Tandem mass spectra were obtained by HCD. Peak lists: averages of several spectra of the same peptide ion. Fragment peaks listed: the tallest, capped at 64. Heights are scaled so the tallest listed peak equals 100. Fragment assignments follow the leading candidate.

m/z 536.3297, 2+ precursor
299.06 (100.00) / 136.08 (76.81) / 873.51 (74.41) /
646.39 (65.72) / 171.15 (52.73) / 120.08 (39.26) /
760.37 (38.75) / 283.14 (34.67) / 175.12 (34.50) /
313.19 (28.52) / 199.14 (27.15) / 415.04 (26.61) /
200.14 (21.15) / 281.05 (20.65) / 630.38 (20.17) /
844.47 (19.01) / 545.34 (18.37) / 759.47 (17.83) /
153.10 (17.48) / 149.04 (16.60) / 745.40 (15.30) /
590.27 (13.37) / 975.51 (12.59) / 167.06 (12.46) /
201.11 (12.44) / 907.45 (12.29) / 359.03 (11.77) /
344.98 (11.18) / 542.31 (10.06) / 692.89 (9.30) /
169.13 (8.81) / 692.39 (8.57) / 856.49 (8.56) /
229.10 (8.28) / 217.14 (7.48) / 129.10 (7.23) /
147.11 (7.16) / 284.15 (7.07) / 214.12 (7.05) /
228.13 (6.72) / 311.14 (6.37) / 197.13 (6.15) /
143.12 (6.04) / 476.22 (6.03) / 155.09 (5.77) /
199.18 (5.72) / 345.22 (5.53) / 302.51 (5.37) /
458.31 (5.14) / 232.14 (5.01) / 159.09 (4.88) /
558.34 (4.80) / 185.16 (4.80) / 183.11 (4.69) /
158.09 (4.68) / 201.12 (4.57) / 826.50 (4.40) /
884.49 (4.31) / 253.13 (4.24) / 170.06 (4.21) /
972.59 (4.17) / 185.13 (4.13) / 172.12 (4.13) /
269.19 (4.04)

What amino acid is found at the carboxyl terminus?
R = arginine.

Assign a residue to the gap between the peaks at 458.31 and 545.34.
Here the gap is 87.03, a match for serine (S) with its residue mass of 87.03.

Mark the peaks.
158.09 = y1-NH3, 171.15 = a2, 175.12 = y1, 199.14 = b2, 232.14 = y2, 313.19 = b3, 345.22 = y3, 458.31 = y4, 545.34 = y5, 646.39 = y6, 759.47 = y7, 856.49 = y8-NH3, 873.51 = y8, 972.59 = y9

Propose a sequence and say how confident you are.
VVNITSLIGR, 0.99

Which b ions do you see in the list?
b2 and b3.

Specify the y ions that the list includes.
y1, y2, y3, y4, y5, y6, y7, y8 and y9.

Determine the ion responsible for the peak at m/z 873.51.
Peak m/z 873.51 -> y8: the last 8 residues (NITSLIGR), charge 1+.